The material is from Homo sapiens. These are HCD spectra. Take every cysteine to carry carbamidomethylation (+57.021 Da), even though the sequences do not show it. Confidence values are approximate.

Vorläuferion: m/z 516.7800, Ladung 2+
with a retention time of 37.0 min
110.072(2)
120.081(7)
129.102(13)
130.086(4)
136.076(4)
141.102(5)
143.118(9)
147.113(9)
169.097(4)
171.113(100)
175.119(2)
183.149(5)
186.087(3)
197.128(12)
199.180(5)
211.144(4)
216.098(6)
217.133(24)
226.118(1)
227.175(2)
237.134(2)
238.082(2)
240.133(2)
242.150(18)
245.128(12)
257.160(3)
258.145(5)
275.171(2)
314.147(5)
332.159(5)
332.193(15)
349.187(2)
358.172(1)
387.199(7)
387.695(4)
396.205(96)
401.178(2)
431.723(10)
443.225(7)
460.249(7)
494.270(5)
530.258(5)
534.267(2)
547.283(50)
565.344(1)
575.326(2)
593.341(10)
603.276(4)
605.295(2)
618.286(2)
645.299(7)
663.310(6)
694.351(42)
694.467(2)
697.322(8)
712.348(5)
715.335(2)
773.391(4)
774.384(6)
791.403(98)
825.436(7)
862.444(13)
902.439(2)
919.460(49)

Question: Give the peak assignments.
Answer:
- y1 +K, 147.113
- y2 +Q, 275.171
- y3 +G, 332.193
- y4 +Q, 460.249
- y5 +S, 547.283
- y6 +F, 694.351
- y7 +P, 791.403
- y7 2+, 396.205
- y8 +A, 862.444
- y8 2+, 431.723
- y9 +G, 919.460
- b2 +IG, 171.113
- b3 +A, 242.150
- y1-H2O, 129.102
- y1-NH3, 130.086
- y2-H2O, 257.160
- y2-NH3, 258.145
- y4-NH3, 443.225
- y5-NH3, 530.258
- y7-H2O, 773.391
- y7-NH3, 774.384
- y7-H2O 2+, 387.199
- y7-NH3 2+, 387.695
- y9-NH3, 902.439
- a2, 143.118
- AP-CO internal, 141.102
- AP internal, 169.097
- QG internal, 186.087
- SQ internal, 216.098
- PF-CO internal, 217.133
- GAP internal, 226.118
- PF internal, 245.128
- QGQ internal, 314.147
- PFS internal, 332.159
- SQGQ internal, 401.178
- PFSQGQ internal, 645.299
- immonium F, 120.081

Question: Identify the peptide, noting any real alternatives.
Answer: {"IGAPFSQGQK": "90%"}